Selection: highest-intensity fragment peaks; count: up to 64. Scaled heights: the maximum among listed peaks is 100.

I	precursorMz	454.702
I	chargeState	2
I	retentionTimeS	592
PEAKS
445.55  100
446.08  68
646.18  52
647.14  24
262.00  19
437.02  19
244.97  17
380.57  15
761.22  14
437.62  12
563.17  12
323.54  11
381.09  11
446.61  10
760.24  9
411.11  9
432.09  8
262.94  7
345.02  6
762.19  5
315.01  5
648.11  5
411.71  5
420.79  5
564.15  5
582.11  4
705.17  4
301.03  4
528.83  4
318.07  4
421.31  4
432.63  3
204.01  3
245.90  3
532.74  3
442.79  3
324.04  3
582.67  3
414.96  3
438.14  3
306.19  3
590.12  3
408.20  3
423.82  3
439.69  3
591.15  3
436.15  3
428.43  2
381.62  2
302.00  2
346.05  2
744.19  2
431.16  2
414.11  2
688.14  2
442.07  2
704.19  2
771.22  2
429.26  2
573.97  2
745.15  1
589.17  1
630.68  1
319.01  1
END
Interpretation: EDTTNSGGK
Confidence: 90%
Other candidates: none found
Mods: none
Formula: C34H57N11O18
Calculated mass: 907.3883 Da
Species: Homo sapiens
Residues whose order the peaks leave open: E1-D2, T4-G7, G8-K9
Matched peaks: 204.01 (y2); 244.97 (b2); 318.07 (a3); 323.54 (y7-18^2); 381.09 (y8-18^2); 445.55 (parent-18^2); 563.17 (y6); 564.15 (y6+i); 705.17 (b7); 761.22 (y8-18)

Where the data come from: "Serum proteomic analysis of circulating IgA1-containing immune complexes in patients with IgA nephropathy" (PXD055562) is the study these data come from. The origin of the sample is Homo sapiens. The sample: material: blood serum; extract: monomeric IgA1 fraction. Enzyme used for proteolysis: trypsin. The mass spectrometer used for acquisition was LTQ Orbitrap Velos. Fragment m/z values are accurate only to about 0.5.